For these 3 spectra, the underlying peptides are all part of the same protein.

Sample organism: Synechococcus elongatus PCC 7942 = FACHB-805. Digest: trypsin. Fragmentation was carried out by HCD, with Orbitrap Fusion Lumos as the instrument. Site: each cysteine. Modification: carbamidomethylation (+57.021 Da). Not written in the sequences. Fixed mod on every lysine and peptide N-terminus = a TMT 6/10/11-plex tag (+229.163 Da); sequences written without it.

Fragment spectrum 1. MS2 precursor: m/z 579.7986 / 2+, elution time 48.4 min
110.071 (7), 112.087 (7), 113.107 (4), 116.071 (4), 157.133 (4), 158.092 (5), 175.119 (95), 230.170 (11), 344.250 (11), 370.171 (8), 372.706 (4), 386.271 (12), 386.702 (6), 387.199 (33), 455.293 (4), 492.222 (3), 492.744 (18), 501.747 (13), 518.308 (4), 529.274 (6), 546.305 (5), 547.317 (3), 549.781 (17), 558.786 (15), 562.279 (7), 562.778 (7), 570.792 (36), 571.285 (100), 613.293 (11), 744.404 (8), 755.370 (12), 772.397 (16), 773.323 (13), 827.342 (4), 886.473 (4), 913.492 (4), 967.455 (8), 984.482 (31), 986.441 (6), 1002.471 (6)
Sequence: RCPEPDR, probability 95%
Fragment ions: prec-NH3 2+ = 571.29 | y1 = 175.12 | prec-H2O 2+ = 570.79 | y3 = 387.20 | b6 = 984.48 | b6 2+ = 492.74 | b4 = 772.40 | y6 = 773.32 | b4-NH3 = 755.37 | b1 = 386.27 | y5 = 613.29 | intact tag = 230.17 | a4 = 744.40 | b6-NH3 = 967.46 | y3-NH3 = 370.17 | immonium R-NH3 = 112.09 | b2-NH3 = 529.27 | b4 2+ = 386.70 | b2 = 546.31 | y1-NH3 = 158.09 | a2 = 518.31 | b2 iso1 = 547.32

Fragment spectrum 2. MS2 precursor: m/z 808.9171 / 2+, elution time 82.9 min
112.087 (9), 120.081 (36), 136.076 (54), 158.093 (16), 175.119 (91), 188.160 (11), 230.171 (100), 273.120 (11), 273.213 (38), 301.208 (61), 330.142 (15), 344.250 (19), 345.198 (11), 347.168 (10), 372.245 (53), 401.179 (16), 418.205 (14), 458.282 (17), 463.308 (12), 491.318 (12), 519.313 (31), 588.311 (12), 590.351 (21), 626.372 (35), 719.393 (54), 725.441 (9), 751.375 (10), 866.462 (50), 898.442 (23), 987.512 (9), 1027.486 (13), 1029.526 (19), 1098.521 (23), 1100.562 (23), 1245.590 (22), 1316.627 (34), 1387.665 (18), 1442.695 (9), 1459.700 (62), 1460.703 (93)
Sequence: AAFAEFYAVAGDR, probability 99%
Fragment ions: intact tag = 230.17 | y1 = 175.12 | b1 = 301.21 | immonium Y = 136.08 | b5 = 719.39 | b2 = 372.25 | b6 = 866.46 | a1 = 273.21 | immonium F = 120.08 | y12 = 1316.63 | b3 = 519.31 | y8 = 898.44 | y10 = 1098.52 | b8 = 1100.56 | y11 = 1245.59 | b4 = 590.35 | b7 = 1029.53 | a2 = 344.25 | y4-NH3 = 401.18 | y1-NH3 = 158.09 | y3-NH3 = 330.14 | y4 = 418.21 | y9 = 1027.49 | a3 = 491.32 | y6 = 588.31 | y2-NH3 = 273.12 | y7 = 751.38 | y3 = 347.17 | immonium R-NH3 = 112.09

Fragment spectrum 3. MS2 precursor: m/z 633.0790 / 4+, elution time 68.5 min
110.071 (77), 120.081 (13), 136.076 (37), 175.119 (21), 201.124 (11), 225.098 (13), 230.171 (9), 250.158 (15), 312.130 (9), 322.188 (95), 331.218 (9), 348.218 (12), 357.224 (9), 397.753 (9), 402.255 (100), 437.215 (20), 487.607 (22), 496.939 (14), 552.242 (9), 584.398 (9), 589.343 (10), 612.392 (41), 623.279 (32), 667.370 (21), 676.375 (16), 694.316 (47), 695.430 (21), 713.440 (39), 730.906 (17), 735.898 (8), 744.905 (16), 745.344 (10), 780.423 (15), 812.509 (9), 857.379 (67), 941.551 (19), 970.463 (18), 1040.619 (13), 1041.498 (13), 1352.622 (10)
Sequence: TAPLTVEVHSSHAIYAADDFR, probability 99%
Fragment ions: b2 = 402.26 | y2 = 322.19 | immonium H = 110.07 | y7 = 857.38 | y6 = 694.32 | b4 = 612.39 | b5 = 713.44 | immonium Y = 136.08 | y5 = 623.28 | b11-H2O 2+ = 667.37 | b5-H2O = 695.43 | y1 = 175.12 | y3 = 437.22 | b7 = 941.55 | y8 = 970.46 | b11 2+ = 676.38 | b12 2+ = 744.91 | b13 2+ = 780.42 | b12 3+ = 496.94 | immonium F = 120.08 | y9 = 1041.50 | internal-HS = 225.10 | b8 = 1040.62 | internal-TV = 201.12 | y13 2+ = 745.34 | b9 2+ = 589.34 | y12 = 1352.62 | b1 = 331.22 | b6 = 812.51 | a4 = 584.40 | internal-HSS = 312.13 | y4 = 552.24 | intact tag = 230.17 | b12-H2O 2+ = 735.90

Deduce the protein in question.
Creatininase (Synpcc7942_0665, Q31QH2).

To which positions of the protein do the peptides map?
AAFAEFYAVAGDR (119-131), RCPEPDR (132-138), TAPLTVEVHSSHAIYAADDFR (186-206).

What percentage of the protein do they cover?
Coverage by residue: 41 of 248 (17%).